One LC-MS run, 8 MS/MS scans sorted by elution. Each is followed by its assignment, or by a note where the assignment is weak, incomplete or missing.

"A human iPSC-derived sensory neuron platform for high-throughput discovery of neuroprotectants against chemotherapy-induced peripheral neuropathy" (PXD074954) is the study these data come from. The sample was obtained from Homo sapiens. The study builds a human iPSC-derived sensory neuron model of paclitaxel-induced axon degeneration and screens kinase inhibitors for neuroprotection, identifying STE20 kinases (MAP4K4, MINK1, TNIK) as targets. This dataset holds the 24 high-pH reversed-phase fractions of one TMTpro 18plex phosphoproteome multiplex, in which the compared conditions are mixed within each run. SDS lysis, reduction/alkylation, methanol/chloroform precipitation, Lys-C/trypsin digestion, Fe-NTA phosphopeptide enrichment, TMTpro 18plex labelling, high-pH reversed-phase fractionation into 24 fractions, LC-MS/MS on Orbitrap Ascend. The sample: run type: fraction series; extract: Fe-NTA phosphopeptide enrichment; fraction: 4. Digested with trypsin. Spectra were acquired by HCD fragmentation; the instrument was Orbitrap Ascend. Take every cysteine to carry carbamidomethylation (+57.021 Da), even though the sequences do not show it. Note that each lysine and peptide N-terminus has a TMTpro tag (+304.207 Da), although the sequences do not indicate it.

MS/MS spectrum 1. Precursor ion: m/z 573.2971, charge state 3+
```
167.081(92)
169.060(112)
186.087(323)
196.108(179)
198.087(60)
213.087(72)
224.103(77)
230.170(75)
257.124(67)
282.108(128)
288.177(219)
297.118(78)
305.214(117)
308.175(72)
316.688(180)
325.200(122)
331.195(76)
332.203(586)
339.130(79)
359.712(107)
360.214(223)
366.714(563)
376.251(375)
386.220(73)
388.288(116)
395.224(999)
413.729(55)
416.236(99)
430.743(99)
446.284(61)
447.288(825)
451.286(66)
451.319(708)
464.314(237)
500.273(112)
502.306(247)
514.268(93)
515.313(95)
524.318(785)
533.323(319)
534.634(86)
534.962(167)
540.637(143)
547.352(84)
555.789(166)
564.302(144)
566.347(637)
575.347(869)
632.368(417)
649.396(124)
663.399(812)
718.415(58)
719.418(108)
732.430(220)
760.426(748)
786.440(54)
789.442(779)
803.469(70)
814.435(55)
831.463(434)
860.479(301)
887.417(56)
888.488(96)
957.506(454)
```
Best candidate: AAQGQAGS(+79.97)PDK
Estimated probability: 99%
Also possible: n/a
Fragment matches: int(QG) = 186.087, int(PD) = 213.087, int(AQG) = 257.124, intact tag = 305.214, y(3)²⁺ = 332.203, y(4)-H3PO4²⁺ = 366.714, b(1) = 376.251, y(5)-H3PO4²⁺ = 395.224, y(6)-H3PO4²⁺ = 430.743, b(2) = 447.288, y(1) = 451.319, precursor-H3PO4³⁺ = 540.637, a(3) = 547.352, y(2) = 566.347, b(3) = 575.347, b(4) = 632.368, y(3) = 663.399, a(5) = 732.430, b(5) = 760.426, y(5)-H3PO4 = 789.442, a(6) = 803.469, b(6)-NH3 = 814.435, b(6) = 831.463, y(6)-H3PO4 = 860.479, y(5) = 887.417, b(7) = 888.488, b(8)-H3PO4 = 957.506

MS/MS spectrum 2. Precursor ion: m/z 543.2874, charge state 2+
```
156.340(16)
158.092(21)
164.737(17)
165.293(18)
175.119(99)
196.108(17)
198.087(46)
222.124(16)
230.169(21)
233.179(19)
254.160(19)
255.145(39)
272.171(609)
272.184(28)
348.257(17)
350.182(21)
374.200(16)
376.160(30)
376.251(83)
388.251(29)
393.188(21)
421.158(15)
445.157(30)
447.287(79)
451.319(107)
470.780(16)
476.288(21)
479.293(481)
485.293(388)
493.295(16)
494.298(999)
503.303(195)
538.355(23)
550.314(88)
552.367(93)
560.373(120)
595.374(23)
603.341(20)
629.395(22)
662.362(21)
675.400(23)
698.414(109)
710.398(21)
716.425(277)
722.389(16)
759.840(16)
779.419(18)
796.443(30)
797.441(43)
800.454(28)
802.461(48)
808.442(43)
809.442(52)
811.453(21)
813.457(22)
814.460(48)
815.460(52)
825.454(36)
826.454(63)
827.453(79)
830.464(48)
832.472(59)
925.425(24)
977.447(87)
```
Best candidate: AALSS(+79.97)PR
Estimated probability: 95%
Also possible: n/a
Fragment matches: y(1)-NH3 = 158.092, y(1) = 175.119, y(2)-H2O = 254.160, y(2)-NH3 = 255.145, y(2) = 272.171, a(1) = 348.257, b(1) = 376.251, y(3)-H2O = 421.158, b(2) = 447.287, precursor-H3PO4²⁺ = 494.298, b(3) = 560.373, b(4)-H2O = 629.395, b(5)-H3PO4 = 716.425

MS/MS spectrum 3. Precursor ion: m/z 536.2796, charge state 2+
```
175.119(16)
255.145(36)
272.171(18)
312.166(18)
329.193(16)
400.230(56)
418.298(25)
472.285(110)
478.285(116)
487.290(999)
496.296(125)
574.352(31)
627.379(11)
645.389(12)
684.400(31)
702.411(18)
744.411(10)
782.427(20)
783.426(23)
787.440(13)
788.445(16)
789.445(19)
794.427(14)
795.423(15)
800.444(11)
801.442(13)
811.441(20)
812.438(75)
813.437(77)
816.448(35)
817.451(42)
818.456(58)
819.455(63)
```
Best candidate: LSS(+79.97)AGPR
Estimated probability: 60%
Also possible: LS(+79.97)SAGPR [35%]
Fragment matches under the best match: y(1) = 175.119, y(2)-NH3 = 255.145, y(2) = 272.171, y(3)-NH3 = 312.166, y(3) = 329.193, y(4) = 400.230, b(1) = 418.298, precursor-H3PO4²⁺ = 487.290, b(3)-H3PO4 = 574.352, b(4)-H3PO4 = 645.389, b(5)-H3PO4 = 702.411

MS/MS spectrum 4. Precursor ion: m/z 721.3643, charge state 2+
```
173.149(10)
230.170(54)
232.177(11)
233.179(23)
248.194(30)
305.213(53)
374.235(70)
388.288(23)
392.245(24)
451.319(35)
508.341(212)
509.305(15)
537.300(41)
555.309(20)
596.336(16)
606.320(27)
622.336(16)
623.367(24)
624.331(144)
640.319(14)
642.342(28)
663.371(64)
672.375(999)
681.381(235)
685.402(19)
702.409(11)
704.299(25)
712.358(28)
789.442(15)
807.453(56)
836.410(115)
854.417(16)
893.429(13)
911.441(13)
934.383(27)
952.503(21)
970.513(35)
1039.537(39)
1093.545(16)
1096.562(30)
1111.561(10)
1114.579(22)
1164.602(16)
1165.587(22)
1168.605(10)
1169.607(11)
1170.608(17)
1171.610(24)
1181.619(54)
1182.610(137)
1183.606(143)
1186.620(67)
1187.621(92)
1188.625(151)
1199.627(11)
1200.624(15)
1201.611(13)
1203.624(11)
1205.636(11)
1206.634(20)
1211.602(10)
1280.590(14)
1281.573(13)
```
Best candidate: SYS(+79.97)PDGK
Estimated probability: 55%
Also possible: S(+79.97)YSPDGK [45%]
Fragment matches under the best match: intact tag = 305.213, b(1) = 392.245, y(1) = 451.319, y(2) = 508.341, b(2)-H2O = 537.300, b(2) = 555.309, y(3) = 623.367, b(3)-H3PO4 = 624.331, precursor-H3PO4²⁺ = 672.375, y(4)-H2O = 702.409, b(3)-H2O = 704.299, precursor-H2O²⁺ = 712.358, y(5)-H3PO4 = 789.442, b(5)-H3PO4 = 836.410, b(6)-H3PO4 = 893.429, b(5) = 934.383, y(6)-H3PO4 = 952.503

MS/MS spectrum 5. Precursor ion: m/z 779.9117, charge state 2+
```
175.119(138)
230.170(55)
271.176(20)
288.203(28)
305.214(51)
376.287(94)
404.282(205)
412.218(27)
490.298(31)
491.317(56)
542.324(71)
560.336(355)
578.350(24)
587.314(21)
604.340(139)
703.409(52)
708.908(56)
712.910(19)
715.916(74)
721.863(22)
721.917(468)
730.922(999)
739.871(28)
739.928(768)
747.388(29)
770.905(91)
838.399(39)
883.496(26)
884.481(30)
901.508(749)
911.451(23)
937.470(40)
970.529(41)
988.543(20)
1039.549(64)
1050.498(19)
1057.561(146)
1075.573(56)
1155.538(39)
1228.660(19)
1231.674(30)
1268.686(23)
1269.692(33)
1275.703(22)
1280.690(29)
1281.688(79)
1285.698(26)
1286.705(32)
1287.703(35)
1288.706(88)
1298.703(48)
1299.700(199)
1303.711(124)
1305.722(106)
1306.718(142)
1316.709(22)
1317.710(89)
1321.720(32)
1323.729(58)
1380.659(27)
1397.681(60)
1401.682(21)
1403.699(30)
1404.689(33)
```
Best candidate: VSS(+79.97)PTVNTTLR
Estimated probability: 99%
Also possible: n/a
Fragment matches: y(1) = 175.119, y(2)-NH3 = 271.176, y(2) = 288.203, intact tag = 305.214, a(1) = 376.287, b(1) = 404.282, int(PTVN) = 412.218, y(4) = 490.298, b(2) = 491.317, b(3)-H3PO4 = 560.336, y(5)-NH3 = 587.314, y(5) = 604.340, y(6) = 703.409, precursor-H3PO4²⁺ = 730.922, precursor-H2O²⁺ = 770.905, b(5)-H2O = 838.399, y(8)-H2O = 883.496, y(8)-NH3 = 884.481, y(8) = 901.508, b(6)-H2O = 937.470, y(9)-H3PO4 = 970.529, y(9)-H2O = 1050.498, y(10)-H3PO4 = 1057.561, y(10) = 1155.538

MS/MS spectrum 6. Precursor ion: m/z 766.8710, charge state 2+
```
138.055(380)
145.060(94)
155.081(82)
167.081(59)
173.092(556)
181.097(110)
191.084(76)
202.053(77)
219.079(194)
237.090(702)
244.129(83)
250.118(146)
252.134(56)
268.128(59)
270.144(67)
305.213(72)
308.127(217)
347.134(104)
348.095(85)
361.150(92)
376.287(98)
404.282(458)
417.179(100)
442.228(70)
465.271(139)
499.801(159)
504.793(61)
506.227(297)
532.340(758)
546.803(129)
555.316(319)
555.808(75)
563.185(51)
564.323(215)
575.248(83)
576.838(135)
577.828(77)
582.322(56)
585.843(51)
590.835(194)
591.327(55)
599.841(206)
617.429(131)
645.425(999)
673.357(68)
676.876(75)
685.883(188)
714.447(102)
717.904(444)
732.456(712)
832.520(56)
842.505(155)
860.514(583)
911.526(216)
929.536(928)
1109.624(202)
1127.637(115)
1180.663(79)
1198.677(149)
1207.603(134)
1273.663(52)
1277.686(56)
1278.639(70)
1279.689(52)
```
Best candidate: VQISQS(+79.97)PTAM(+15.99)A
Estimated probability: 99%
Also possible: n/a
Fragment matches: y(2)-CH4SO = 173.092, y(2)-H2O = 219.079, y(2) = 237.090, y(3)-CH4SO = 244.129, int(PTA-H2O) = 252.134, int(PTA) = 270.144, intact tag = 305.213, y(3) = 308.127, a(1) = 376.287, b(1) = 404.282, int(PTAM(+15.99)) = 417.179, y(5)-CH4SO = 442.228, y(5) = 506.227, b(2) = 532.340, y(6)-H3PO4 = 575.248, a(3) = 617.429, b(3) = 645.425, b(4)-H2O = 714.447, b(4) = 732.456, a(5) = 832.520, b(5)-H2O = 842.505, b(5) = 860.514, b(6)-H3PO4 = 929.536, b(8)-H3PO4 = 1127.637, b(9)-H3PO4 = 1198.677, b(8)-H2O = 1207.603, b(9)-H2O = 1278.639

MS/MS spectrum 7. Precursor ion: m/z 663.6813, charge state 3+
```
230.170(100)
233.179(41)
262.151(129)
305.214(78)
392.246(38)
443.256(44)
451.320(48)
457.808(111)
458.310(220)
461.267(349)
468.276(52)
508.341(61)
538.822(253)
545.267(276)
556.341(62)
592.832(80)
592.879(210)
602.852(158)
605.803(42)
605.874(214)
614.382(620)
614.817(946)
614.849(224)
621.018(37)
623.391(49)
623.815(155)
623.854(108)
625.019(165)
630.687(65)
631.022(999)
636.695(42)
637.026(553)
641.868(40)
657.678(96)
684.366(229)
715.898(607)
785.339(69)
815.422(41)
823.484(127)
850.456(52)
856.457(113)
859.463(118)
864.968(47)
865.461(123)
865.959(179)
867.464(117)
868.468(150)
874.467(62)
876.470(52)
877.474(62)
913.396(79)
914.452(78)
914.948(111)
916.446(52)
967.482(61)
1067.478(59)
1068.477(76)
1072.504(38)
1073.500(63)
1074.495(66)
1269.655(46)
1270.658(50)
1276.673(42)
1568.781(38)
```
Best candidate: SS(+79.97)PEQPRPSTSK
Estimated probability: 99%
Also possible: n/a
Fragment matches: intact tag = 305.214, b(1) = 392.246, y(1) = 451.320, b(2)-H3PO4 = 461.267, y(7)²⁺ = 538.822, y(8)²⁺ = 602.852, precursor-H3PO4³⁺ = 631.022, precursor-H2O³⁺ = 657.678, y(10)²⁺ = 715.898, b(4) = 785.339, b(5)-H3PO4 = 815.422, y(5) = 823.484, b(5) = 913.396

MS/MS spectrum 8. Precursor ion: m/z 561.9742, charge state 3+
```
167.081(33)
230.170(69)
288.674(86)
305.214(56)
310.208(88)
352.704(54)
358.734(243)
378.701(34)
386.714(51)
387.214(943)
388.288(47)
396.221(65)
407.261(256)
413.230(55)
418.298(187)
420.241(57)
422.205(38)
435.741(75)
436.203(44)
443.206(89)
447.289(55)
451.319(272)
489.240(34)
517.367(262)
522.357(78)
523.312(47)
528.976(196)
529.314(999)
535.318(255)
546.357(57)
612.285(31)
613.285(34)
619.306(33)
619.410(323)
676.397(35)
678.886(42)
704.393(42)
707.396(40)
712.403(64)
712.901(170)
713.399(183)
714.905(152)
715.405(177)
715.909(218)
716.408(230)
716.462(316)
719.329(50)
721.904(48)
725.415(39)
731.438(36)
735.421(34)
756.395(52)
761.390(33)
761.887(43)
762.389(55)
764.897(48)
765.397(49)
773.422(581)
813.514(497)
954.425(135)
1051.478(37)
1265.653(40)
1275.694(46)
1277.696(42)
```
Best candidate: DRQS(+79.97)PPPAK
Estimated probability: 99%
Also possible: n/a
Fragment matches: b(2)²⁺ = 288.674, intact tag = 305.214, y(3)²⁺ = 310.208, b(3)²⁺ = 352.704, y(4)²⁺ = 358.734, b(4)-H3PO4²⁺ = 387.214, y(5)²⁺ = 407.261, b(1) = 420.241, b(5)-H3PO4²⁺ = 435.741, b(4)²⁺ = 436.203, y(1) = 451.319, y(2) = 522.357, precursor-H3PO4³⁺ = 529.314, y(3) = 619.410, y(4) = 716.462, b(4)-H3PO4 = 773.422, y(5) = 813.514